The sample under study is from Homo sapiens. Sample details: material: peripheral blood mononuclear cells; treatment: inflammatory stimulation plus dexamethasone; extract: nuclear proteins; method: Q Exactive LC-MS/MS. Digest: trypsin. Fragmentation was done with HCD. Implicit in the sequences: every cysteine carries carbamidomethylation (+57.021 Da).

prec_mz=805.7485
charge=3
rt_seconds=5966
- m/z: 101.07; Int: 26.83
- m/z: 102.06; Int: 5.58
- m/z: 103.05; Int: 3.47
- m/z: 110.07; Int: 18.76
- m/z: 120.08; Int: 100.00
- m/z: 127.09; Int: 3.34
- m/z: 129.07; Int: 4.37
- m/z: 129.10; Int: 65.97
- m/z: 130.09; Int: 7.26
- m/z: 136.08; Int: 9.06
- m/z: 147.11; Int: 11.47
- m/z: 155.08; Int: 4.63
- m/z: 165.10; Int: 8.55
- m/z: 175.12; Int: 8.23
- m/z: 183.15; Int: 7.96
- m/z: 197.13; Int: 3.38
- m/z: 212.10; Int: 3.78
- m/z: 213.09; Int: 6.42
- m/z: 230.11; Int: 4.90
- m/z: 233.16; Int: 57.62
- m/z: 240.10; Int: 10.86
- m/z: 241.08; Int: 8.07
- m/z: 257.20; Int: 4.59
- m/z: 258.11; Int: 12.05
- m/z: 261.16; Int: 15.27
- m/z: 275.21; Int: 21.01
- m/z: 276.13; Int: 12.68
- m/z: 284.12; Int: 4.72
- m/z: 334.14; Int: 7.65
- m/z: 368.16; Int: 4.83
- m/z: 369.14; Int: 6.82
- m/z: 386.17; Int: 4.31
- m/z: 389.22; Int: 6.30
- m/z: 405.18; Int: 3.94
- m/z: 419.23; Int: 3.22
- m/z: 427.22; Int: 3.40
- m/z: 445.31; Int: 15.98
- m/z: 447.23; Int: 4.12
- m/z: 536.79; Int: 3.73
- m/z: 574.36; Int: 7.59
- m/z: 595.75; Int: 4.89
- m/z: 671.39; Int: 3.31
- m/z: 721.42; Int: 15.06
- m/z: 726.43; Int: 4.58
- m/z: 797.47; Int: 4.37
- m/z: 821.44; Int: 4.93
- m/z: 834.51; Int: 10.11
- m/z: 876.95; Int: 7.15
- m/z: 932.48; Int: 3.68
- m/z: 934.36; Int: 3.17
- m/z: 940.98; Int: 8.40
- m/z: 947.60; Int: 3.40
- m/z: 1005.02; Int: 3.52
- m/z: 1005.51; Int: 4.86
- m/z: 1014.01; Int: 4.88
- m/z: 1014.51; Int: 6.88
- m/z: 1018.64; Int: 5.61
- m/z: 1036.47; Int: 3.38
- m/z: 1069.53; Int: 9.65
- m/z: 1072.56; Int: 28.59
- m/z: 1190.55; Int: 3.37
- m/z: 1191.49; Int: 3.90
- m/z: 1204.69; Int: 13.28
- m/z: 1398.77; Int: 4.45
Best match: LFQEQQNEGHGEALLFEGIKK, probability 99%
Modified residues: none; Elemental formula: C108H167N29O34; Backbone bonds with an ion: 14 of 20; Protein match: Protein-arginine deiminase type-4 (PADI4, Q9UM07); Neutral mass: 2414.224 Da; Order not shown by the fragments: L1-F2, E4-Q6, N7-E8, G11-E12, G18-I19
Labelled peaks:
147.11: y1
275.21: y2
445.31: y4
574.36: y5
721.42: y6
834.51: y7
947.60: y8
1018.64: y9
1204.69: y11
671.39: y12 2+
1398.77: y13
821.44: y15 2+
1014.01: y18 2+
261.16: b2
389.22: b3
129.10: y1-H2O
130.09: y1-NH3
257.20: y2-H2O
876.95: y16-NH3 2+
940.98: y17-NH3 2+
1069.53: y19-NH3 2+
233.16: a2
230.11: int QE-CO
240.10: int QE-H2O
258.11: int QE
276.13: int FQ
334.14: int FEG
368.16: int QEQ-H2O
386.17: int QEQ
405.18: int FQE
447.23: int LFEG
101.07: immonium Q
102.06: immonium E
110.07: immonium H
120.08: immonium F
1014.51: y18 2+ 13C